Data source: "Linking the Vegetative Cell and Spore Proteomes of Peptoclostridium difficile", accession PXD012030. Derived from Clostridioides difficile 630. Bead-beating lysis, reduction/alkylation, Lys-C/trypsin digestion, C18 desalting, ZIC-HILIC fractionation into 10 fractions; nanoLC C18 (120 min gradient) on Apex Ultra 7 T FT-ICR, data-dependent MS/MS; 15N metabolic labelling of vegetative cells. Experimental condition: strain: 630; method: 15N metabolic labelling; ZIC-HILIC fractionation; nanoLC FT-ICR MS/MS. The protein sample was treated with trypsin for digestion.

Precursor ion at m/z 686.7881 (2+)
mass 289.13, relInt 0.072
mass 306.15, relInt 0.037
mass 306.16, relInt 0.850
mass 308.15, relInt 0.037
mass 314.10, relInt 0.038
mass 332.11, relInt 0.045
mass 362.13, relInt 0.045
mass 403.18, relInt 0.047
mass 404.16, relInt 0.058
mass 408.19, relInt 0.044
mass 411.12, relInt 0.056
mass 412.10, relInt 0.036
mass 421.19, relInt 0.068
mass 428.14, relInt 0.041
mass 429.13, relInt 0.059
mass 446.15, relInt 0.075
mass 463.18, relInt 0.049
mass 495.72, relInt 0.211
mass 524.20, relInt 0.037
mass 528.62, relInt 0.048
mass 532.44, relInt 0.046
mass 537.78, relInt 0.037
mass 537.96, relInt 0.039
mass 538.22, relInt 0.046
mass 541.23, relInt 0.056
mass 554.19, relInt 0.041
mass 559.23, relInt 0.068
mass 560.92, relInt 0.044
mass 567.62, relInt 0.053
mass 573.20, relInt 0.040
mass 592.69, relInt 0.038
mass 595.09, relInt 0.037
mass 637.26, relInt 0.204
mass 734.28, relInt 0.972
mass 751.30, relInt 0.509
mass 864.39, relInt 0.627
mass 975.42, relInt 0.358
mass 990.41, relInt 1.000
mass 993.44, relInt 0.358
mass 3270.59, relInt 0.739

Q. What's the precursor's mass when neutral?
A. Evaluating 2 × (m/z − 1.00728) gives 1371.562 Da.

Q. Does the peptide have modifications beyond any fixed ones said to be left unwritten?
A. Modifications to report: none.

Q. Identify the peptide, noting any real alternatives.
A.
1. YTDEINSEDMR (prob. 0.99)

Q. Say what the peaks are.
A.
  734.28 y6-NH3
  306.16 y2
  864.39 y7
  751.30 y6
  975.42 y8-H2O
  993.44 y8
  637.26 y5
  446.15 internal NSED
  289.13 y2-NH3
  421.19 y3
  404.16 y3-NH3
  403.18 y3-H2O
  362.13 b3-H2O
  332.11 internal SED
  314.10 internal SED-H2O

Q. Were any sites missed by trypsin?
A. Zero missed sites.

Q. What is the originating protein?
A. Exosporium cysteine rich protein (CdeC, Q18AS2), residues 25 to 35.